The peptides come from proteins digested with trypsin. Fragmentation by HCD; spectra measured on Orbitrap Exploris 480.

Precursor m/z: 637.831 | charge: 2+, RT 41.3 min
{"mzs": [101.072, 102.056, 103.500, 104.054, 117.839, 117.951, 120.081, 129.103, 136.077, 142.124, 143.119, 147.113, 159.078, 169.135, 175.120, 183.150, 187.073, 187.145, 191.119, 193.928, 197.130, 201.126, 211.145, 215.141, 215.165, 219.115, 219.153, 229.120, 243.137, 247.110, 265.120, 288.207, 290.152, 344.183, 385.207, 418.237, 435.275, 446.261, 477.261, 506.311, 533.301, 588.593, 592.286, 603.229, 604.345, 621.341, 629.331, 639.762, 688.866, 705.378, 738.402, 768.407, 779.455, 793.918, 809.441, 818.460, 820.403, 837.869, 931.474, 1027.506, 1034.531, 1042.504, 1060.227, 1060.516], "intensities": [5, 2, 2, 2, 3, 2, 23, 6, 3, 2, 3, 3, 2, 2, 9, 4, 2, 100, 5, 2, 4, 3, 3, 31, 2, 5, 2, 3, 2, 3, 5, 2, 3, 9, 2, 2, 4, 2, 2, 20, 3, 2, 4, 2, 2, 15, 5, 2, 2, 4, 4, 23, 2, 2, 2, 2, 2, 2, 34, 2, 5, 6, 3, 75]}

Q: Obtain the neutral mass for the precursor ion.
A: 1273.647 Da = 2 × (m/z − 1.00728).

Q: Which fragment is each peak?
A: y1 (175.120), y2 (288.207), y3 (435.275), y4 (506.311), y5 (621.341), y6 (768.407), y7 (931.474), y8 (1060.516), b2 (215.141), b3 (344.183), y8-H2O (1042.504), b2-H2O (197.130), a2 (187.145), DA-CO internal (159.078), DA internal (187.073), AF-CO internal (191.119), AF internal (219.115), IE internal (243.137), imm E (102.056), imm F (120.081), imm Y (136.077)

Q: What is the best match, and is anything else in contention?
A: {"TIEYFDAFLR": 0.99}

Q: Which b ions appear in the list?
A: b2 and b3.

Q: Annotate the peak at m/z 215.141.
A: Ion b2 is the peak at m/z 215.141: the first 2 residues (TI), charge 1+.

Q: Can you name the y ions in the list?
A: y1, y2, y3, y4, y5, y6, y7 and y8.